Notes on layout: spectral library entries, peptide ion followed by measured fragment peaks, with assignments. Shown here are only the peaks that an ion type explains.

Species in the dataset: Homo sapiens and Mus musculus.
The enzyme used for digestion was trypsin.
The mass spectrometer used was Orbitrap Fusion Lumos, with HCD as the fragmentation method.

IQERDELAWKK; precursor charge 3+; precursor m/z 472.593
147.113  14 [y1]
159.092  12 [Imm-W]
225.123  5 [b2-NH3]
242.150  7 [b2]
275.208  13 [y2]
315.182  7 [int WK]
461.286  12 [y3]
523.293  5 [y8^2]
532.324  16 [y4]
578.807  6 [y9-H2O^2]
587.814  52 [y9^2]
642.838  16 [y10-H2O^2]
643.332  34 [y10-NH3^2]
645.408  5 [y5]
651.843  100 [y10^2]
771.363  19 [b6]
955.483  9 [b8]
Chance of being right: 99%

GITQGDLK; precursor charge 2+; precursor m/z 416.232
143.118  90 [a2]
147.113  12 [y1]
171.113  12 [b2]
212.103  3 [int TQ-H2O]
230.114  14 [int TQ]
242.187  4 [y2-H2O]
260.197  38 [y2]
272.161  3 [b3]
301.115  3 [int QGD]
322.667  2 [y6-NH3^2]
331.180  5 [y6^2]
375.224  4 [y3]
402.162  13 [int TQGD]
407.227  5 [precursor-H2O^2]
432.246  30 [y4]
542.294  5 [y5-H2O]
543.278  14 [y5-NH3]
554.257  5 [b6-H2O]
560.304  14 [y5]
643.341  5 [y6-H2O]
661.351  100 [y6]
Chance of being right: 99%

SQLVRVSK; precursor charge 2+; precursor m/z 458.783
147.113  28 [y1]
216.098  44 [b2]
234.145  9 [y2]
329.183  8 [b3]
406.754  9 [y7-NH3^2]
489.315  11 [y4]
588.383  36 [y5]
701.467  100 [y6]
770.450  7 [b7]
812.498  8 [y7-NH3]
Chance of being right: 99%